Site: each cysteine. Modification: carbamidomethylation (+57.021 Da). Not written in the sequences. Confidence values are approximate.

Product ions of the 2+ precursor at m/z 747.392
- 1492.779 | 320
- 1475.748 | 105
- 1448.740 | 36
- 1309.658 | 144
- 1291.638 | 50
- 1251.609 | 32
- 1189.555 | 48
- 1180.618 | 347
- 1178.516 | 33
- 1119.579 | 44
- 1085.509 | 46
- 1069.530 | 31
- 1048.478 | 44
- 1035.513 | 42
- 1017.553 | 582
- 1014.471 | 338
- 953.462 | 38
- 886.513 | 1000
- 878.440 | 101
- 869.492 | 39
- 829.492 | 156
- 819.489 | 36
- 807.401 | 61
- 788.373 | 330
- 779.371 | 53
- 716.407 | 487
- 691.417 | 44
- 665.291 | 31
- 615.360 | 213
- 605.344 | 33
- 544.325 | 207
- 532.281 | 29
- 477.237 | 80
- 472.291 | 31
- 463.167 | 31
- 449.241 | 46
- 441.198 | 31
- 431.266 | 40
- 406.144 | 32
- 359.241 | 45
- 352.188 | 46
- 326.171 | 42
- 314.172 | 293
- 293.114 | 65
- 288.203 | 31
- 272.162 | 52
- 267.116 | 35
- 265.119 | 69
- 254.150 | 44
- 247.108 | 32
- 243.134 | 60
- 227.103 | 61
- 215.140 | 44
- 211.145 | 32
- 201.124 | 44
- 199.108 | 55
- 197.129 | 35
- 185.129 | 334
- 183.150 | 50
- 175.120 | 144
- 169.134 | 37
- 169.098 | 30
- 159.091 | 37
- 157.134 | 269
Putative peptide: ALEYMGLTAGQALR
How sure: 0.99
Not ruled out: -
Chemical formula: C65H108N18O20S; Theoretical neutral mass: 1492.7708 Da; Backbone bonds with an ion: 11 of 13; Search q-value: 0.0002; Protein match: 3-isopropylmalate dehydratase large subunit (leuC2, A0ABY3YYR6); Position in protein: 322-335; Taxon: Streptomyces rimosus; Observed mass: 1492.769 Da
Interpreted peaks: y1 (175.120); y2 (288.203); y3 (359.241); y5 (544.325); y6 (615.360); y7 (716.407); y8 (829.492); y9 (886.513); y10 (1017.553); y11 (1180.618); y12 (1309.658); b2 (185.129); b3 (314.172); b4 (477.237); y9-NH3 (869.492); b12-NH3 (1189.555); a2 (157.134); a4 (449.241); internal LT-H2O (197.129); internal LT (215.140); internal LE (243.134); internal GLT-H2O (254.150); internal EY-CO (265.119); internal GLT (272.162); internal EY (293.114)

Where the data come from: The sample under study is from Streptomyces rimosus subsp. rimosus. Conditions of this sample: material: cells. Protein cleavage by trypsin. Spectrometer: Q Exactive HF. Multiply charged fragments may be listed at their singly charged m/z, since the data were charge-deconvoluted.